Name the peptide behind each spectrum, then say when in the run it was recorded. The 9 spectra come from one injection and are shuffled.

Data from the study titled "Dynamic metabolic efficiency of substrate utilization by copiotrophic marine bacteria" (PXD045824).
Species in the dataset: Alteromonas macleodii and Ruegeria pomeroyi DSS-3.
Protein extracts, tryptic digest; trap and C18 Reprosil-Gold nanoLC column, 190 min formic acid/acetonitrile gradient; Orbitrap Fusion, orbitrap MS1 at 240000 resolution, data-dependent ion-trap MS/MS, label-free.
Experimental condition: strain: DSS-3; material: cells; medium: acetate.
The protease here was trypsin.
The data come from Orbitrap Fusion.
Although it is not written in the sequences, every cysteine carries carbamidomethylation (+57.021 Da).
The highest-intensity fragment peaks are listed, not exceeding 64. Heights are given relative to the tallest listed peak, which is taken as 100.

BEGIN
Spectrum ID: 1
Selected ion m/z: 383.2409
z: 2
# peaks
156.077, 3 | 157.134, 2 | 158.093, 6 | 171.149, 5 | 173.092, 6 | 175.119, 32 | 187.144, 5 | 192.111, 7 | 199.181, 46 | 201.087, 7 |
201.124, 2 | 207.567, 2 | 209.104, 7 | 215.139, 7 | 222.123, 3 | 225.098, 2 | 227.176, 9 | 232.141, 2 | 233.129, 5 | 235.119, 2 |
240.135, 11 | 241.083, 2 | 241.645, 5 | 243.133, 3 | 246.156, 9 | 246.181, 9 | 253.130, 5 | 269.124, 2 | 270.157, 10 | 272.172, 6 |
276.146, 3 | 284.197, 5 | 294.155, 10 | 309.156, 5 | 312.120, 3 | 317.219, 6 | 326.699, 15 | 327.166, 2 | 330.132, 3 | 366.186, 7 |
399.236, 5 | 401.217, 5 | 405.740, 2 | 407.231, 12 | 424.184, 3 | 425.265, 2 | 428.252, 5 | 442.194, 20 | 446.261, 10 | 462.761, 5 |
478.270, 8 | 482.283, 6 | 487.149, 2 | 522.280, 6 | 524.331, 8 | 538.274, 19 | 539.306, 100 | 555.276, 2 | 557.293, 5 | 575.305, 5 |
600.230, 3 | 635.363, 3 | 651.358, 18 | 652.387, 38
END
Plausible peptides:
* ILGVHAR, probability 95%
Peaks accounted for:
175.119: y1
246.156: y2
482.283: y4
241.645: y4^2
539.306: y5
270.157: y5^2
652.387: y6
326.699: y6^2
227.176: b2
284.197: b3
158.093: y1-NH3
366.186: y3-NH3
522.280: y5-NH3
635.363: y6-NH3
199.181: a2
209.104: int(HA)
294.155: int(GVH)
RT (min): 43.1

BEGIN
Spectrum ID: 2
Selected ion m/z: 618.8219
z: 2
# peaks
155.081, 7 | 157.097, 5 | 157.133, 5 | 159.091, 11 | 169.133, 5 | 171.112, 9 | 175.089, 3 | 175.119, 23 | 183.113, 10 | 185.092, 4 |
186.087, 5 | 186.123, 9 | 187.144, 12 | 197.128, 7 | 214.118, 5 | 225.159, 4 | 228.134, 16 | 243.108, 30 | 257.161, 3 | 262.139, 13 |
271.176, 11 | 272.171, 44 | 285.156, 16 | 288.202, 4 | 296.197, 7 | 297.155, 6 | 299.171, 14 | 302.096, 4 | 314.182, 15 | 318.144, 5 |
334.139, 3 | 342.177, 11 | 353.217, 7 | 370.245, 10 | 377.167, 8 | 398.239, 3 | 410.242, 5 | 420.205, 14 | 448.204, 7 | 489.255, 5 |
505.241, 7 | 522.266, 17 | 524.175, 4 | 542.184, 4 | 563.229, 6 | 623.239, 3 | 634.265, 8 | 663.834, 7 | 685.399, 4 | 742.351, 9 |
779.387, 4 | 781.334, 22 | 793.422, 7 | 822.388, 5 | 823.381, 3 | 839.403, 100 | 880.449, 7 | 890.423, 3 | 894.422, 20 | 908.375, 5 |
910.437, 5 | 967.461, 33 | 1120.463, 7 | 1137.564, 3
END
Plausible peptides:
* VGIGAPGYPSYR, probability 99%
Peaks accounted for:
175.119: y1
522.266: y4
742.351: y6
839.403: y7
420.205: y7^2
910.437: y8
967.461: y9
1137.564: y11
157.097: b2
398.239: b5
505.241: y4-NH3
370.245: a5
228.134: int(GIG)
299.171: int(GIGA)
318.144: int(PGY)
Probable second peptide in the scan: GANVIFADADDK/2 at m/z 618.30, with b3 243.108, y2 262.139, b4 342.177, y3 377.167, y4 448.204, y5 563.229, y6 634.265, y7 781.334, y8 894.422
RT (min): 72.5

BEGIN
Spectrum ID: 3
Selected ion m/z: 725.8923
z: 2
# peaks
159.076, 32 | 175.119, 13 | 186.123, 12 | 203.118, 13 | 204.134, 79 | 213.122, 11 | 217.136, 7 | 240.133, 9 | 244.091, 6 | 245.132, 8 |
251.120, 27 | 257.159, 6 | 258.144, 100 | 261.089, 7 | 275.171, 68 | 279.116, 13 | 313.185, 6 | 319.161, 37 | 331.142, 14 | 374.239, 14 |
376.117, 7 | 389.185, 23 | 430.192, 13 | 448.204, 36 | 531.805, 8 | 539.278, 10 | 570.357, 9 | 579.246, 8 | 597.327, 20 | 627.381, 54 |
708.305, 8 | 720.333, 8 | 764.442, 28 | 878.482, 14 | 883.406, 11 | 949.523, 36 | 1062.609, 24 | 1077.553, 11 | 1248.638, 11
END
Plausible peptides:
* SAVMLANHGPVVAGK, probability 99%
Peaks accounted for:
204.134: y2
275.171: y3
374.239: y4
570.357: y6
627.381: y7
764.442: y8
878.482: y9
949.523: y10
1062.609: y11
531.805: y11^2
597.327: y12^2
159.076: b2
258.144: b3
389.185: b4
1077.553: b11
539.278: b11^2
186.123: y2-H2O
257.159: y3-H2O
240.133: b3-H2O
217.136: int(ML-CO)
245.132: int(ML)
RT (min): 60.6

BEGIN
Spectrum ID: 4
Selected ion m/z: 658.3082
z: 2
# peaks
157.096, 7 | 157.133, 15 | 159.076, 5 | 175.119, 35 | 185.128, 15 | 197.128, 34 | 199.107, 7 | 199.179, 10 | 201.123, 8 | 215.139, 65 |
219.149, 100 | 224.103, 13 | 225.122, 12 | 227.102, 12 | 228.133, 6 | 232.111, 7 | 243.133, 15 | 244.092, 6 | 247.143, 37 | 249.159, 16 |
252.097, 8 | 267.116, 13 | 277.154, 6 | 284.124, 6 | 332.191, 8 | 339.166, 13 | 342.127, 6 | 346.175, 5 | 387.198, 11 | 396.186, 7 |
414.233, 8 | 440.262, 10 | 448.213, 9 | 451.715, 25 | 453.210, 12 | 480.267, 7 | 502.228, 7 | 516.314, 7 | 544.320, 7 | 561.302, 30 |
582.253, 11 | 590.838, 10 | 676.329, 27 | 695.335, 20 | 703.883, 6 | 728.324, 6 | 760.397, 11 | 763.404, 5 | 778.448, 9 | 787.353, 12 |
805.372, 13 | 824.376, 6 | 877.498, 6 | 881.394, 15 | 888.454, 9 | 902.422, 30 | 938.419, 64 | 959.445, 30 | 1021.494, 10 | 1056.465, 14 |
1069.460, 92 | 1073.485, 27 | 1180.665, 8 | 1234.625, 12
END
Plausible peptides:
* FVMGGELEYDR, probability 90%
Peaks accounted for:
175.119: y1
453.210: y3
582.253: y4
695.335: y5
824.376: y6
881.394: y7
938.419: y8
1069.460: y9
247.143: b2
339.166: y5-H2O^2
219.149: a2
244.092: int(GGE)
RT (min): 88.4

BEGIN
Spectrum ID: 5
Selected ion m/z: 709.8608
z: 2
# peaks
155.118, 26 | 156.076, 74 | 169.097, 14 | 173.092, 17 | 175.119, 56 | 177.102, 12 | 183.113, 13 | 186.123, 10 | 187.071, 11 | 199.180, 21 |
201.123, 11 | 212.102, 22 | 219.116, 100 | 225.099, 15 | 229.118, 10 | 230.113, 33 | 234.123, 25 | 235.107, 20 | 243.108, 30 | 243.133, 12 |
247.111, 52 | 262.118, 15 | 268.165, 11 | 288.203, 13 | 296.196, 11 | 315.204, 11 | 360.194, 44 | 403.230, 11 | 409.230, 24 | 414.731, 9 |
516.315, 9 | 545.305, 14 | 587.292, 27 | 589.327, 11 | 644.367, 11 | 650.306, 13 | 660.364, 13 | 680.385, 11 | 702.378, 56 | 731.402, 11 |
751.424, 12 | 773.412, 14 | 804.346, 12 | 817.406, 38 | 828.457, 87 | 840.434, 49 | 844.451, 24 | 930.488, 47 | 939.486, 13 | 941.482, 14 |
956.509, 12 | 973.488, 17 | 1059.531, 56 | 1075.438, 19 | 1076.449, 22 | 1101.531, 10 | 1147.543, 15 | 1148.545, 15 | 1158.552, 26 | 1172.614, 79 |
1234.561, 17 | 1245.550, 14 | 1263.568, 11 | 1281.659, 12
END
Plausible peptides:
* M(ox)VLELDGEIVER, probability 99%
Peaks accounted for:
175.119: y1
403.230: y3
516.315: y4
702.378: y6
817.406: y7
930.488: y8
1059.531: y9
1172.614: y10
247.111: b2
360.194: b3
183.113: b2-CH4SO
296.196: b3-CH4SO
219.116: a2
Probable second peptide in the scan: AASVATGLATDGDFTATGLPHR/3 at m/z 710.36, with b3 230.113, y3 409.230, y6 680.385, y7 751.424
RT (min): 88.6

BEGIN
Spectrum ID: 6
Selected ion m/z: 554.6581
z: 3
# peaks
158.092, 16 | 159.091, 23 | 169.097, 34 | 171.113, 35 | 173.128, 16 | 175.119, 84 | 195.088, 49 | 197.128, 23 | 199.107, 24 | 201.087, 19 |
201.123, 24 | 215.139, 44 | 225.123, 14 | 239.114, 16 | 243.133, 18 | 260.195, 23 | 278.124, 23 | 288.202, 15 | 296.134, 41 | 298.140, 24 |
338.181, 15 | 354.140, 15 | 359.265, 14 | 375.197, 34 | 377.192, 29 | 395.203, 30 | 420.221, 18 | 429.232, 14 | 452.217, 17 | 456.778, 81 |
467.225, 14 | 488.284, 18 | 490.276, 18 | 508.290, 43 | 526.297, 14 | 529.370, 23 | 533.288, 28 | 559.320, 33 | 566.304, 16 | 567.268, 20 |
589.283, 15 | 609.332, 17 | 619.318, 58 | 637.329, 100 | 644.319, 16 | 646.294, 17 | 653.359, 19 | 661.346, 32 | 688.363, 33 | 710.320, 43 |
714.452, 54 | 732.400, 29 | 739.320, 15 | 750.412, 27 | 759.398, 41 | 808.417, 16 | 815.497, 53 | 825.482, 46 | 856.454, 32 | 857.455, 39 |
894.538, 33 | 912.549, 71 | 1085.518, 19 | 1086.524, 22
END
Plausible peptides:
* GHTVLEIPTGQGLVIK, probability 99%
Peaks accounted for:
260.195: y2
359.265: y3
529.370: y5
714.452: y7
815.497: y8
912.549: y9
456.778: y9^2
195.088: b2
296.134: b3
395.203: b4
508.290: b5
637.329: b6
750.412: b7
894.538: y9-H2O
278.124: b3-H2O
377.192: b4-H2O
490.276: b5-H2O
619.318: b6-H2O
732.400: b7-H2O
609.332: a6
171.113: int(GL)
173.128: int(TV-CO)
199.107: int(PT)
201.123: int(TV)
215.139: int(LE-CO)
225.123: int(LE-H2O)
239.114: int(HT)
243.133: int(LE)
338.181: int(HTV)
RT (min): 97.5

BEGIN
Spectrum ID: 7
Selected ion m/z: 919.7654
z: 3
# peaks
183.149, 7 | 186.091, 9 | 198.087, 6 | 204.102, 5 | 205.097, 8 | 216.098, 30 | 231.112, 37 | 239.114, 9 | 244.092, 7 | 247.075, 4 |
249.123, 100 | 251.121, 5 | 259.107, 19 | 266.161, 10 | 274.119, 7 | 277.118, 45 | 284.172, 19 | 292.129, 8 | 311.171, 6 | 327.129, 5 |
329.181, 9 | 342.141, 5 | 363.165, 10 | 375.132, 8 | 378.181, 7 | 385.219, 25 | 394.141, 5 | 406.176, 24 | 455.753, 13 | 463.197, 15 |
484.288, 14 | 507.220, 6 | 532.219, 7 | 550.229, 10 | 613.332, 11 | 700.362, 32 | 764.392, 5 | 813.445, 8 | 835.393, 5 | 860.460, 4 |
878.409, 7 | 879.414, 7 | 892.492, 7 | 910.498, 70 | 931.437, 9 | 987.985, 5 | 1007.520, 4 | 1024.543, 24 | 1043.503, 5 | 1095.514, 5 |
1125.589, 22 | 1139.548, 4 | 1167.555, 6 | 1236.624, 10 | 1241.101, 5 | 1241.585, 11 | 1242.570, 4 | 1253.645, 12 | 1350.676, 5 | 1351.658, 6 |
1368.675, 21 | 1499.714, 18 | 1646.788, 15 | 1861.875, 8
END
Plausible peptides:
* EFFGSSQLSQFMDQTNPLSEVTHK, probability 99%
Peaks accounted for:
284.172: y2
385.219: y3
484.288: y4
613.332: y5
700.362: y6
813.445: y7
910.498: y8
455.753: y8^2
1024.543: y9
1125.589: y10
1253.645: y11
1368.675: y12
1499.714: y13
1646.788: y14
1861.875: y16
931.437: y16^2
987.985: y17^2
1167.555: y21^2
277.118: b2
266.161: y2-H2O
892.492: y8-H2O
1007.520: y9-NH3
1236.624: y11-NH3
1351.658: y12-NH3
879.414: y15-NH3^2
1043.503: y18-NH3^2
259.107: b2-H2O
406.176: b3-H2O
463.197: b4-H2O
550.229: b5-H2O
878.409: b8-H2O
249.123: a2
198.087: int(SQ-H2O)
205.097: int(FG)
216.098: int(SQ)
239.114: int(TH)
244.092: int(DQ)
247.075: int(MD)
274.119: int(FGS-H2O)
292.129: int(FGS)
311.171: int(SQL-H2O)
329.181: int(SQL)
363.165: int(SQF)
375.132: int(MDQ)
394.141: int(FMD)
RT (min): 128.4

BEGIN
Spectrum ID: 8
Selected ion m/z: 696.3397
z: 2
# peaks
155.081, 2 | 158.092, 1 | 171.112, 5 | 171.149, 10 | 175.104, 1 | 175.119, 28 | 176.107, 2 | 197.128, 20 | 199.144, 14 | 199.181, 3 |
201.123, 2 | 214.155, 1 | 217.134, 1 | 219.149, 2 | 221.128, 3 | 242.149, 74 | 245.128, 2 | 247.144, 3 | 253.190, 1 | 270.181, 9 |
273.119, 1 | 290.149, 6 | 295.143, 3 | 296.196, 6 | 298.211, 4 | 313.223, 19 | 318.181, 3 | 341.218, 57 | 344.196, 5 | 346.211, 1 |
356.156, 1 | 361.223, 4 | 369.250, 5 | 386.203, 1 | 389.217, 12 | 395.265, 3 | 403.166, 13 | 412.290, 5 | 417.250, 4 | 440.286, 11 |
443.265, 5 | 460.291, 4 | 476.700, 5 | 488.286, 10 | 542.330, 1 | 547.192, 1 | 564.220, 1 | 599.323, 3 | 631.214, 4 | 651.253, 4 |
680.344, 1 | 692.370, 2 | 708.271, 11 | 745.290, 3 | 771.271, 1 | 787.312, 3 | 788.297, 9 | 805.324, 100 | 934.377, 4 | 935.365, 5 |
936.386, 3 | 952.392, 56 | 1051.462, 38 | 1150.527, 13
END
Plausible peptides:
* AAVVVFPGSNCDR, probability 99%
Peaks accounted for:
175.119: y1
290.149: y2
564.220: y4
651.253: y5
708.271: y6
805.324: y7
403.166: y7^2
952.392: y8
476.700: y8^2
1051.462: y9
1150.527: y10
242.149: b3
341.218: b4
440.286: b5
158.092: y1-NH3
273.119: y2-NH3
547.192: y4-NH3
787.312: y7-H2O
788.297: y7-NH3
934.377: y8-H2O
935.365: y8-NH3
214.155: a3
313.223: a4
412.290: a5
155.081: int(PG)
171.112: int(AV)
171.149: int(VV-CO)
199.144: int(VV)
217.134: int(FP-CO)
219.149: int(VF-CO)
245.128: int(FP)
247.144: int(VF)
270.181: int(AVV)
298.211: int(VVV)
344.196: int(VFP)
346.211: int(VVF)
356.156: int(PGSN)
369.250: int(AVVV)
443.265: int(VVFP)
631.214: int(PGSNCD)
RT (min): 75.8

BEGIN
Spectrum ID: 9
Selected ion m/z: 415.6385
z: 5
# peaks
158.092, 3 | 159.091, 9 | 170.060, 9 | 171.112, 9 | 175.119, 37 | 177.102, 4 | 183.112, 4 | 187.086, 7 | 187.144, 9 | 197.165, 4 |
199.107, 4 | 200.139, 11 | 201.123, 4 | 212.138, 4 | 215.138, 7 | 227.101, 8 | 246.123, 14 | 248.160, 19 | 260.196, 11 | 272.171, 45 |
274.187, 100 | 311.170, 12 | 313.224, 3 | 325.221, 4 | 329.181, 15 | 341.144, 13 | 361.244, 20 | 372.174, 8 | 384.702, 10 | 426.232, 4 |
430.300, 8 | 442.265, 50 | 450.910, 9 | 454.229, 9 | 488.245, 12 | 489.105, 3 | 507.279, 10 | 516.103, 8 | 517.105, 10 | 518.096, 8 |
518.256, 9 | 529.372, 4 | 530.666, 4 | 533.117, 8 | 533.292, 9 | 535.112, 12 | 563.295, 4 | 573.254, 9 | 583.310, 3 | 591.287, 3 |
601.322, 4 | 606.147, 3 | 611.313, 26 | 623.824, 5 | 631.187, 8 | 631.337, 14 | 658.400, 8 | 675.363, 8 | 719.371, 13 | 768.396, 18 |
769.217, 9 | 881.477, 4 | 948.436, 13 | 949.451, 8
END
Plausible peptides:
* KAELLGIKPENIHIEDVR, probability 99%
Peaks accounted for:
175.119: y1
274.187: y2
518.256: y4
631.337: y5
768.396: y6
384.702: y6^2
881.477: y7
611.313: y10^2
675.363: y11^2
507.279: y13^3
200.139: b2
329.181: b3
442.265: b4
158.092: y1-NH3
183.112: b2-NH3
311.170: b3-H2O
171.112: int(LG)
199.107: int(PE-CO)
227.101: int(PE)
341.144: int(PEN)
454.229: int(PENI)
591.287: int(PENIH)
RT (min): 89.9